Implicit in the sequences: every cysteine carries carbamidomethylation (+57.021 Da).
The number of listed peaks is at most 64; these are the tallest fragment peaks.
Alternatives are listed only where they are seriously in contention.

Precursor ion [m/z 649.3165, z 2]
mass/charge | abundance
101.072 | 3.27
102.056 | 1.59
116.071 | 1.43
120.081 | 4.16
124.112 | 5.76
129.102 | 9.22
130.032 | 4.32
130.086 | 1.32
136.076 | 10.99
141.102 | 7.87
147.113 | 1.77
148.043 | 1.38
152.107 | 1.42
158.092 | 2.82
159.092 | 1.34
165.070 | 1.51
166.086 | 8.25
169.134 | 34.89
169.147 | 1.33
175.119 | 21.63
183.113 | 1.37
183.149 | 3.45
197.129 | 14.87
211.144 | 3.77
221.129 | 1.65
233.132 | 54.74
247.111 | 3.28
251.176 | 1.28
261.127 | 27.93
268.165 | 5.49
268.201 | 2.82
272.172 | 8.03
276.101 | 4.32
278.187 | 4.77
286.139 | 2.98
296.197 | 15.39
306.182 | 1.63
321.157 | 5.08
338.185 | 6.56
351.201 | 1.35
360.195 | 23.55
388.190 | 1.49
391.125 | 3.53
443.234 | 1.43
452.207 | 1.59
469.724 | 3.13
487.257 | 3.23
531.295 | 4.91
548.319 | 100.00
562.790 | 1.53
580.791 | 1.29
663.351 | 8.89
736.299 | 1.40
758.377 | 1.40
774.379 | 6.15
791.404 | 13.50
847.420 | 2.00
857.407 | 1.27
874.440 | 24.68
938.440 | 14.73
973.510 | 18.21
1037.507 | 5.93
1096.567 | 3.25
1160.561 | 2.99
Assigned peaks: imm(Q) = 101.072 | imm(Y) = 136.076 | y1-NH3 = 158.092 | y1 = 175.119 | int PI-CO = 183.149 | b2-CH4SO = 197.129 | int PI = 211.144 | a2 = 233.132 | int VM(ox) = 247.111 | b2 = 261.127 | int M(ox)Q = 276.101 | b3-CH4SO = 296.197 | y2-NH3 = 321.157 | y2 = 338.185 | b3 = 360.195 | int M(ox)QD = 391.125 | b4-CH4SO = 443.234 | y7++ = 469.724 | y4-NH3 = 531.295 | y4 = 548.319 | y5 = 663.351 | y6-NH3 = 774.379 | y6 = 791.404 | y7-CH4SO = 874.440 | y7 = 938.440 | y8-CH4SO = 973.510 | y8 = 1037.507
Likeliest peptide: M(ox)LVM(ox)QDPIYR 0.99
Molecular formula: C56H92N14O17S2
Calculated monoisotopic mass: 1296.6206 Da
Precursor mass error: -1.7 ppm
Order not shown by the fragments: M1-L2, P7-I8

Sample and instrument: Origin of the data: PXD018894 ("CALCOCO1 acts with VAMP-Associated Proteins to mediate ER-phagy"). The biological material was derived from Homo sapiens. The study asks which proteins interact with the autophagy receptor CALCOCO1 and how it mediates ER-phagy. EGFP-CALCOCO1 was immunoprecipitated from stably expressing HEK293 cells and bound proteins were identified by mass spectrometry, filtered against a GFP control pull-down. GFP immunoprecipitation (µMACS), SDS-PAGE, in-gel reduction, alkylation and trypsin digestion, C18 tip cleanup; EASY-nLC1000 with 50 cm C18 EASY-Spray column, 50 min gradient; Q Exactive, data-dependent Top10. Sample conditions: strain: Flp-In T-REx HEK293; material: cell lysate; genotype: stable expression of EGFP-CALCOCO1; treatment: bait: EGFP-CALCOCO1; extract: GFP immunoprecipitate. Digested with trypsin. The peptide ions were fragmented by HCD; the mass spectrometer was Q Exactive.